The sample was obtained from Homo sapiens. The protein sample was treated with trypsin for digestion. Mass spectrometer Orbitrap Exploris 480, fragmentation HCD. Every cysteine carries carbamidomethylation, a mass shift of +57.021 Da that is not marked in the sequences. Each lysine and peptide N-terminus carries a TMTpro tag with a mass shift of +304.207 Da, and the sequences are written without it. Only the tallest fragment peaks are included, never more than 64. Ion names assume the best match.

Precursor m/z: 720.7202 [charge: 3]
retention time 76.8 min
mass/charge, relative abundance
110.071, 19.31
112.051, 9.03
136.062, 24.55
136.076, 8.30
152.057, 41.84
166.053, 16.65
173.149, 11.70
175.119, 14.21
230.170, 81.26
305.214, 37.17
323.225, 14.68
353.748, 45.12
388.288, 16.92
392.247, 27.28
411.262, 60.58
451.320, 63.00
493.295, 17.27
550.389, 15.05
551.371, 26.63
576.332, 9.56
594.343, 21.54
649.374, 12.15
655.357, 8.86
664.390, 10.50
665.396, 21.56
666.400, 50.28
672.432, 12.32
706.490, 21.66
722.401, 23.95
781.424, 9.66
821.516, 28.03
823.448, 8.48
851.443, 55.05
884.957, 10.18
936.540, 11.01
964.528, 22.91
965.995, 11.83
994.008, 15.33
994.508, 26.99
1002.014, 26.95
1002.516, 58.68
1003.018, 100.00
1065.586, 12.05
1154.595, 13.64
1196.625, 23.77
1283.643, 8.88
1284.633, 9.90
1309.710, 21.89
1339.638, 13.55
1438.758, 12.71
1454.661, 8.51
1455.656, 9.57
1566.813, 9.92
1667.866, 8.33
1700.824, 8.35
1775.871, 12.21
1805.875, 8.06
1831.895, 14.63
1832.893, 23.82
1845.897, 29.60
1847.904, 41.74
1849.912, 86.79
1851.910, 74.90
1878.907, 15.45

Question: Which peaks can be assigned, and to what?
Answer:
whole tag: 305.214
y(3)^2: 353.748
b(1): 392.247
y(4)^2: 411.262
y(1): 451.320
b(2): 493.295
y(2): 550.389
b(3)-H2O: 576.332
b(3): 594.343
y(8)^2: 655.357
y(3): 706.490
b(4): 722.401
y(4): 821.516
a(5): 823.448
b(5): 851.443
y(12)^2: 884.957
y(5): 936.540
b(6): 964.528
y(6): 1065.586
y(7): 1196.625
y(8): 1309.710
b(9): 1339.638
y(9): 1438.758
b(10): 1454.661
b(10)+i: 1455.656
y(10): 1566.813
y(11): 1667.866

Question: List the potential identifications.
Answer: STTQELMEDDRVK, 99%

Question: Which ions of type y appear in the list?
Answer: y1, y2, y3, y4, y5, y6, y7, y8, y9, y10, y11 and y12.

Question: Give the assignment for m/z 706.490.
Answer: At m/z 706.490 the ion is y(3), which denotes the last 3 residues (RVK), charge 1+.

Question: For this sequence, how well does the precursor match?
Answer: The m/z calculates to 720.7203, so the error is -0.1 ppm.